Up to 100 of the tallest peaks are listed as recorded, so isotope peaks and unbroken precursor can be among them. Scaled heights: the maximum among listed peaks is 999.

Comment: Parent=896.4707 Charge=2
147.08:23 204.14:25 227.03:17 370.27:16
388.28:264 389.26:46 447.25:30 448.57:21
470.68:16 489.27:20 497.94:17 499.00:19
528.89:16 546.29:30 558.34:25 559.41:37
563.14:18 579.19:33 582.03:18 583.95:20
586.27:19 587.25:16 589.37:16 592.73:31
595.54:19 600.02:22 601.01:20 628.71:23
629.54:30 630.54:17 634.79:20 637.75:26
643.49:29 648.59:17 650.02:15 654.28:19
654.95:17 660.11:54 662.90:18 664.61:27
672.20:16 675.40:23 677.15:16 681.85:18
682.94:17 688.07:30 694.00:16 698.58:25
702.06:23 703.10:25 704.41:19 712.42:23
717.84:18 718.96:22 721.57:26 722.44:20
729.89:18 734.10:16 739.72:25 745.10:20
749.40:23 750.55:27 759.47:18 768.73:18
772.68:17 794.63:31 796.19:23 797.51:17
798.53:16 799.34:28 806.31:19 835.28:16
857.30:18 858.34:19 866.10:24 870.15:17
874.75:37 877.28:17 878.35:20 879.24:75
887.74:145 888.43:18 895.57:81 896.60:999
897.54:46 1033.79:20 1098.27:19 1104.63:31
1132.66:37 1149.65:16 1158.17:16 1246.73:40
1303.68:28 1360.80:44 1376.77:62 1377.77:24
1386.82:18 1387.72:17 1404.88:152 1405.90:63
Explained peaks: 388.28 is y4 | 1404.88 is b13 | 887.74 is precursor-H2O++ | 1405.90 is b13 isotope | 1376.77 is a13 | 389.26 is y4 isotope | 1246.73 is b11 | 1132.66 is b10 | 546.29 is y6 | 1303.68 is b12 | 799.34 is b7 | 204.14 is y2 | 703.10 is b13++ | 147.08 is y1 | 489.27 is y5 | 1386.82 is b13-H2O | 759.47 is y8 | 888.43 is y9-H2O | 370.27 is y4-H2O
ID: TTQLRAQSFVNGTPSGK
Confidence: near certain
Modifications: none
Calculated monoisotopic mass: 1790.9275 Da
Precursor mass error: -0.4 ppm
Matched intensity: 27%
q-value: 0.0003
Organism: Ruminiclostridium cellulolyticum

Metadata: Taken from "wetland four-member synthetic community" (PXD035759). Conditions of this sample: organism: Ruminiclostridium cellulolyticum + Desulfovibrio vulgaris + Methanospirillum hungatei + Methanosaeta concilii; strain: H10 + Hildenborough + JF-1 + GP6; material: cells (quad-culture cell pellet); medium: modified VM medium with 10 g/L cellulose. enzyme=trypsin. Instrument used: LTQ Orbitrap Elite. Fragmentation used: HCD. Fragment m/z values are accurate only to about 0.5.